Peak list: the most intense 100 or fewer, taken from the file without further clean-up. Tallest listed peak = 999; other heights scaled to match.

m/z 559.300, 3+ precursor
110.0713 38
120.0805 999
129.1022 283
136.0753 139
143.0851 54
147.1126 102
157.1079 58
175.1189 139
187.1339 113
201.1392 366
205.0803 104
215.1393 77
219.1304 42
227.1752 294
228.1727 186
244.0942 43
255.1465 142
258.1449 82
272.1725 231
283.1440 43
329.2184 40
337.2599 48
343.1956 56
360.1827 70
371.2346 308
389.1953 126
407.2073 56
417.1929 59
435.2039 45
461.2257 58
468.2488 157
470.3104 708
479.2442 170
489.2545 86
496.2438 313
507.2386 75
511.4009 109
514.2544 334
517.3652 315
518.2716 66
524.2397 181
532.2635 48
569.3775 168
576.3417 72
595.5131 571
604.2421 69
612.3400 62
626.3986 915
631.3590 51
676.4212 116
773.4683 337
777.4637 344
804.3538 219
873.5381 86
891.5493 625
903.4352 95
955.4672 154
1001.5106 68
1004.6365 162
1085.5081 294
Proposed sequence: SLGVGM[+15.9949]AGDVFGVVVPR 99%
Theoretical neutral mass: 1674.8763 Da | Intensity explained: 36% | Bond coverage: 8 of 16 | Specificity: one end was not made by the enzyme | Order not shown by the fragments: S1-G3, V4-D9
Ion assignments: 120.08 immonium F, 157.11 y1-H2O, 175.12 y1, 244.09 int. AGD, 255.15 y2-NH3, 258.14 b3, 272.17 y2, 470.31 y4, 569.38 y5, 626.40 y6, 773.47 y7, 804.35 b9, 903.44 b10

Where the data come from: Proteins were proteolysed with trypsin.